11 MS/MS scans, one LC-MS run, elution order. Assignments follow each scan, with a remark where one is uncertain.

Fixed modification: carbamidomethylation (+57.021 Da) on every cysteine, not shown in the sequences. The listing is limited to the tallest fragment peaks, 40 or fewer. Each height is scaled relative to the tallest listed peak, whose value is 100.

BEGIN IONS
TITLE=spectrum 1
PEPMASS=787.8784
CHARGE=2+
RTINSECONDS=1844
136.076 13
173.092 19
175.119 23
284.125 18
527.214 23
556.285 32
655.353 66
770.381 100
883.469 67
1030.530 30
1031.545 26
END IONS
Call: EATNEFLDVGHSQK
Match confidence: 0.90
Precursor mass error: +3.2 ppm
Assigned peaks:
173.092 a2
284.125 b3-18
527.214 b5-18
556.285 y5
655.353 y6
770.381 y7
883.469 y8
1030.530 y9

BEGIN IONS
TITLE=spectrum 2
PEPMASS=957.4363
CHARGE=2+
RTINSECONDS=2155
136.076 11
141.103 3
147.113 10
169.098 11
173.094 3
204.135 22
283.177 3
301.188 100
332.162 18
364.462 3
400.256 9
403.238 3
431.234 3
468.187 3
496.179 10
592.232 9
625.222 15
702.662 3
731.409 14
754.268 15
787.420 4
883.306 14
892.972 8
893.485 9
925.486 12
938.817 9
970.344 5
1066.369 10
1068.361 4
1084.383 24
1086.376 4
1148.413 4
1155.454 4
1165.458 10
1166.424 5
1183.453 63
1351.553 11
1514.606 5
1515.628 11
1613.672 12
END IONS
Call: [Acetyl]-SDNHEEESNVPAYVPGK
Match confidence: 0.99
Precursor mass error: +7.4 ppm
Assigned peaks:
136.076 immonium Y
141.103 internal PA-28
147.113 y1
169.098 internal PA
204.135 y2
283.177 y3-18
301.188 y3
332.162 internal PAY
400.256 y4
468.187 a4
496.179 b4
592.232 b10^2+
625.222 b5
731.409 y7
754.268 b6
883.306 b7
970.344 b8
1066.369 b9-18
1084.383 b9
1155.454 a10
1165.458 b10-18
1166.424 b10-17
1183.453 b10
1351.553 b12
1514.606 b13
1613.672 b14

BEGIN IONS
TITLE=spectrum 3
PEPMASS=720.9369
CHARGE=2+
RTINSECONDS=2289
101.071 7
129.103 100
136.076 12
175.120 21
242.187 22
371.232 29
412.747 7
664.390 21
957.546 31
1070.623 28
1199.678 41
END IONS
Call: LKEINQNLSLIR
Match confidence: 0.90
Precursor mass error: +9.2 ppm
Assigned peaks:
101.071 immonium Q
175.120 y1
242.187 b2
371.232 b3
664.390 y11^2+
957.546 y8
1199.678 y10

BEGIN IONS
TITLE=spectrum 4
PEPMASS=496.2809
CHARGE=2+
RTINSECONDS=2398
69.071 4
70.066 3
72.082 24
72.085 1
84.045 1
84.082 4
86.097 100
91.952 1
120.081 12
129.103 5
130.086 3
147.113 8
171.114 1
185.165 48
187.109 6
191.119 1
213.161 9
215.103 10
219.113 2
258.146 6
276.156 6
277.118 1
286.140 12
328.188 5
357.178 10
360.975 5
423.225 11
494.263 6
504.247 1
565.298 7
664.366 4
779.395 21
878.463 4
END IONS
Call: IVDVAAFEK
Match confidence: 0.99
Precursor mass error: +8.7 ppm
Assigned peaks:
72.082 immonium V
84.045 immonium E-18
84.082 immonium K-17
86.097 immonium L/I
120.081 immonium F
129.103 y1-18
130.086 y1-17
147.113 y1
171.114 internal VA
185.165 a2
187.109 internal VD-28
191.119 internal AF-28
213.161 b2
215.103 internal VD
219.113 internal AF
258.146 y2-18
276.156 y2
277.118 internal FE
286.140 internal DVA
328.188 b3
357.178 internal DVAA
423.225 y3
494.263 y4
565.298 y5
664.366 y6
779.395 y7
878.463 y8

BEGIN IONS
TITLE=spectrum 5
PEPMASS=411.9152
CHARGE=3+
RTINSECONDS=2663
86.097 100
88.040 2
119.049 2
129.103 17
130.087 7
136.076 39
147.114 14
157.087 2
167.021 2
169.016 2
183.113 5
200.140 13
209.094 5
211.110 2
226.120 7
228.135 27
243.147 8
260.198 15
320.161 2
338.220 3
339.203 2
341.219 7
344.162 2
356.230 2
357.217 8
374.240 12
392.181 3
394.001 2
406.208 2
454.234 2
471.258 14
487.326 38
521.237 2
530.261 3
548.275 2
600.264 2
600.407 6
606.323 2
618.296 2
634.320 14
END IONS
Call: NKLDYILNLK
Match confidence: 0.99
Precursor mass error: +8.8 ppm
Assigned peaks:
86.097 immonium L/I
88.040 immonium D
129.103 y1-18
130.087 y1-17
136.076 immonium Y
147.114 y1
200.140 internal LN-28
226.120 b2-17
228.135 internal LN
243.147 b2
260.198 y2
338.220 b3-18
339.203 b3-17
341.219 internal ILN
356.230 b3
357.217 y3-17
374.240 y3
392.181 internal LDY
454.234 b4-17
471.258 b4
487.326 y4
600.407 y5
606.323 a5
634.320 b5

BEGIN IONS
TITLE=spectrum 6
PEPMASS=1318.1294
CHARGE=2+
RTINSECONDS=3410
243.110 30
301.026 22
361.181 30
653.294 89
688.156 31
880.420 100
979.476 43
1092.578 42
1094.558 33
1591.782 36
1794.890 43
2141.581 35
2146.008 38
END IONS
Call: NQTFSTYSDNQTGVLVQVYEGER
Match confidence: 0.90
Precursor mass error: +9.3 ppm
Assigned peaks:
243.110 b2
361.181 y3
653.294 y5
880.420 y7
979.476 y8
1092.578 y9
1591.782 y14
2146.008 b19

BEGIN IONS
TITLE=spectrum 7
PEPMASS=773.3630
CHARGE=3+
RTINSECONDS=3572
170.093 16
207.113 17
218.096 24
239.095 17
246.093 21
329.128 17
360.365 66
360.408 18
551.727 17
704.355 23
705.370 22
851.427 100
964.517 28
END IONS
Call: NMTVTQDDNTSFIFNLNSEK
Match confidence: 0.60
Alternative assignments: something unlisted (confidence 0.40)
Assigned peaks:
218.096 a2
246.093 b2
329.128 b3-18
704.355 y6
851.427 y7
964.517 y8

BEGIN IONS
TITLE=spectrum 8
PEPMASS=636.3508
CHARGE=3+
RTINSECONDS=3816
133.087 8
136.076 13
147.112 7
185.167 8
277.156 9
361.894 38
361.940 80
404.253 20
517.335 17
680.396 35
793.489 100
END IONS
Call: LIM[Oxidation]QNDGNLVLYIGSLK
Match confidence: 0.90
Precursor mass error: +3.8 ppm
Assigned peaks:
136.076 immonium Y
147.112 y1
277.156 internal LY
404.253 y4
517.335 y5
680.396 y6
793.489 y7

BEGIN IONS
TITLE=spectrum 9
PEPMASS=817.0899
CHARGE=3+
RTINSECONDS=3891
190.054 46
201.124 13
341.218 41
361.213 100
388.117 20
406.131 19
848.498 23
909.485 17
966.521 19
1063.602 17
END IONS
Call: [Acetyl]-M[Oxidation]DTLINYYSNLSKPLPEAPPK
Match confidence: 0.90
Precursor mass error: +9.5 ppm
Assigned peaks:
190.054 b1
201.124 internal LS
341.218 y3
388.117 b3-18
406.131 b3
848.498 y8
909.485 y16^2+
1063.602 y10

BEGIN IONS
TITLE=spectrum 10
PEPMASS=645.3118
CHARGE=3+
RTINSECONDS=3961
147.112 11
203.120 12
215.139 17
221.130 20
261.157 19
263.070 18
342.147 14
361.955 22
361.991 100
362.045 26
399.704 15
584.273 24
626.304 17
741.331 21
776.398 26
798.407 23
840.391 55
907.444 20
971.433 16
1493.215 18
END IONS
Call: IEGSNTITFMVDM[Oxidation]FANK
Match confidence: 0.90
Precursor mass error: +9.0 ppm
Assigned peaks:
147.112 y1
215.139 a2
261.157 y2
263.070 internal DM[Oxidation]
584.273 b6-18
626.304 y5
741.331 y6
776.398 y7-64
798.407 b8-18
840.391 y7
971.433 y8

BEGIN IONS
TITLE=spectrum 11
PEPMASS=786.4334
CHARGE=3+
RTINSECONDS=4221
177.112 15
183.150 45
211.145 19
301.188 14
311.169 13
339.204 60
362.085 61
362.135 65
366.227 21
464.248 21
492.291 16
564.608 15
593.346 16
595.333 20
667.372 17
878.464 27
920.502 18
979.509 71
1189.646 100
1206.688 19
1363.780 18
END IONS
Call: LTNPLQYPIQPITSDVLYGPK
Match confidence: 0.90
Precursor mass error: +4.5 ppm
Assigned peaks:
183.150 internal PL-28
211.145 internal PL
301.188 y3
311.169 b3-18
339.204 internal PLQ
464.248 y4
595.333 y11^2+
667.372 b6
878.464 y8
979.509 y9
1189.646 y11

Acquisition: Source species: Dictyostelium discoideum. Proteins were cut into peptides with trypsin. Acquired on Q Exactive with HCD.